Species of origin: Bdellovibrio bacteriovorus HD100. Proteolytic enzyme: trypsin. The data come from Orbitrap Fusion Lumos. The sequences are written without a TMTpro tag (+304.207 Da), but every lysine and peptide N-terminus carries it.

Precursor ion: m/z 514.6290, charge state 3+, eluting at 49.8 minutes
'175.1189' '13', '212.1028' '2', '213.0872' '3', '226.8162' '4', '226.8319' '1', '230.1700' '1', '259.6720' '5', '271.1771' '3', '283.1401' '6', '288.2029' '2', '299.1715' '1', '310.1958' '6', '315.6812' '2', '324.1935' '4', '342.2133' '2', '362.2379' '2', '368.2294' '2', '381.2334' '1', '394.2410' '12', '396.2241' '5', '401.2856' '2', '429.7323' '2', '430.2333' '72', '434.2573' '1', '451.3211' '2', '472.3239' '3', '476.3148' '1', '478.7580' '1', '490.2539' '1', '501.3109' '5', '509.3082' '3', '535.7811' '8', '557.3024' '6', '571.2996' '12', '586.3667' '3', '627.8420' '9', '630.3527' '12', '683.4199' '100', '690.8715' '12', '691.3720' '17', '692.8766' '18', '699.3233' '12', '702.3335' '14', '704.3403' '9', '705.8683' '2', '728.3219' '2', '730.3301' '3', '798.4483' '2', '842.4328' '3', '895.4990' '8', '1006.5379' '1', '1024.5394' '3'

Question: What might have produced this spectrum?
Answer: {"GREPDPNALLR": 0.99}

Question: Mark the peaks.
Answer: {"175.1189": "y1", "288.2029": "y2", "401.2856": "y3", "472.3239": "y4", "586.3667": "y5", "683.4199": "y6", "342.2133": "y6++", "798.4483": "y7", "895.4990": "y8", "299.1715": "y8+++", "1024.5394": "y9", "362.2379": "b1", "259.6720": "b2++", "324.1935": "b3++", "430.2333": "b5++", "478.7580": "b6++", "535.7811": "b7++", "571.2996": "b8++", "627.8420": "b9++", "271.1771": "y2-NH3", "1006.5379": "y9-H2O", "501.3109": "b2-NH3", "630.3527": "b3-NH3", "315.6812": "b3-NH3++", "842.4328": "b5-NH3", "212.1028": "int. PN", "213.0872": "int. PD", "283.1401": "int. PNA", "396.2241": "int. PNAL", "509.3082": "int. PNALL"}